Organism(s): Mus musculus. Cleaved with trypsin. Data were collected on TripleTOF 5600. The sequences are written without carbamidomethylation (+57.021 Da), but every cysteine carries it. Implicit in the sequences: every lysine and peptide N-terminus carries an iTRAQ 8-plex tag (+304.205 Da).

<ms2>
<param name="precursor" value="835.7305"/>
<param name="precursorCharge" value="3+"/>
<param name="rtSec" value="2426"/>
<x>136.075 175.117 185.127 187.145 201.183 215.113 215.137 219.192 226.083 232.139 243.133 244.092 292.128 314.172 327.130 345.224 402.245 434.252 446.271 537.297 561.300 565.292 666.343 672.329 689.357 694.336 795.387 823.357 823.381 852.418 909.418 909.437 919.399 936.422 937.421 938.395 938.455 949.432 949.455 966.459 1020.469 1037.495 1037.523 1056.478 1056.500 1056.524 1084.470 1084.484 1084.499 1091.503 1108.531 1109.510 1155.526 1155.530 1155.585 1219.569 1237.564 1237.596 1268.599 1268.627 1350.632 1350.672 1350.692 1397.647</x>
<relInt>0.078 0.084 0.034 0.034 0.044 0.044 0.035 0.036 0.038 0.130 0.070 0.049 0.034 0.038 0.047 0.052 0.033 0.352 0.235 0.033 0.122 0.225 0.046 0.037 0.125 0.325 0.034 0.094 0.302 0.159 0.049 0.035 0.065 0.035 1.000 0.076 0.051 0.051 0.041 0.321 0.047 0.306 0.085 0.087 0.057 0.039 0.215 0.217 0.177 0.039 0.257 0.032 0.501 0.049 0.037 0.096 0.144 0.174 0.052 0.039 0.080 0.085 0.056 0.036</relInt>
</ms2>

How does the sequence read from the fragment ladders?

The precursor at m/z 835.7305, charge 3+, has a neutral mass of 2504.170 Da.

The y ladder begins at 19.018 (water plus a proton) and is read from the C-terminus:
y1 175.117: +156.099 = R
y2 232.139: +57.022 = G
y3 345.224: +113.085 = L/I
y4 446.271: +101.047 = T
y5 561.300: +115.029 = D
y6 689.357: +128.057 = Q
y7 852.418: +163.061 = Y
y8 966.459: +114.041 = N
y9 1037.495: +71.036 = A
y10 1108.531: +71.036 = A
y12 1350.672: +242.141 = possibly E + L/I (order not shown)
Gap from the last y ion to MH+: 1154.50 = a gap, not read here

For the b series, read from the N-terminus and start from a proton (1.007):
b1 434.252: +433.245 = E with the terminal +304.21
b2 565.292: +131.040 = M
b3 694.336: +129.044 = E
b4 823.381: +129.045 = E
b5 937.421: +114.040 = N
b6 1084.499: +147.078 = F
b7 1155.530: +71.031 = A
b8 1268.627: +113.097 = L/I

From b 1268.627, y 1108.531 and the neutral mass: 129.03 = E

Peptide matched to the spectrum: EMEENFALEAANYQDTIGR, computed mass 2504.180 Da. Note that the steps do not separate L from I.

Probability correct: 99%
Matched peaks:
175.117 y1
232.139 y2
345.224 y3
446.271 y4
561.300 y5
689.357 y6
852.418 y7
966.459 y8
1037.495 y9
1108.531 y10
1237.596 y11
1350.672 y12
434.252 b1
565.292 b2
694.336 b3
823.381 b4
937.421 b5
1084.499 b6
1155.530 b7
1268.627 b8
1397.647 b9
215.113 y2-NH3
672.329 y6-NH3
949.432 y8-NH3
1020.469 y9-NH3
1091.503 y10-NH3
1219.569 y11-H2O
919.399 b5-H2O
537.297 a2
666.343 a3
795.387 a4
1056.500 a6
185.127 internal-AL
187.145 internal-TI-CO
215.137 internal-TI
226.083 internal-EN-H2O
243.133 internal-LE
244.092 internal-EN
292.128 internal-YQ
314.172 internal-ALE
136.075 imm Y